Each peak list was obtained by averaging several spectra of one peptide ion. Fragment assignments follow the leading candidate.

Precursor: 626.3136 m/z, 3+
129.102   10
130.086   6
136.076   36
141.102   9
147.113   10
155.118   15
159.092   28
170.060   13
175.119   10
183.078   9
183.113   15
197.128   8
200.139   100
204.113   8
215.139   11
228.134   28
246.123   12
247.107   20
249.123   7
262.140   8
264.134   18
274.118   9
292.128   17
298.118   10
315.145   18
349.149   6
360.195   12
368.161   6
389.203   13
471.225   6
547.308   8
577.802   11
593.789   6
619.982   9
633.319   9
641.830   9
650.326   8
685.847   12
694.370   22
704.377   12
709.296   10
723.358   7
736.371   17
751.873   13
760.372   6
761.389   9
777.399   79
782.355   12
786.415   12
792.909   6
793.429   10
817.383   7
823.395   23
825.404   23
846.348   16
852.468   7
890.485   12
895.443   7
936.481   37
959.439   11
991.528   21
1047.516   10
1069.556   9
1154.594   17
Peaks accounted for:
y1-H2O 129.102
y1-NH3 130.086
imm. Y 136.076
y1 147.113
y2 262.140
a2 264.134
b2-H2O 274.118
b2 292.128
y5 709.296
y6-CH4SO 782.355
y6 846.348
y7-CH4SO 895.443
y7 959.439
Best hit: QYITALN[Deamidated]IIHYM[Oxidation]HDK (fair); alternatively Q[Deamidated]YITALNIIHYM[Oxidation]HDK (speculative)

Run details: This one is from Escherichia coli. Peptide fragmentation: HCD.